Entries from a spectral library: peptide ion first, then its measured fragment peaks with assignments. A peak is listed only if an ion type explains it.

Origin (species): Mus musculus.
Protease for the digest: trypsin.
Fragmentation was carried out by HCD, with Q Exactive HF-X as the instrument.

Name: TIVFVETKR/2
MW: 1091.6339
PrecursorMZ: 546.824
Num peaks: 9
84.081 10 immonium K-NH3
86.097 63 immonium L/I
175.119 42 y1
187.144 100 a2
215.139 50 b2
533.303 11 y4
632.373 50 y5
779.442 33 y6
878.509 44 y7
Assignment confidence: 99%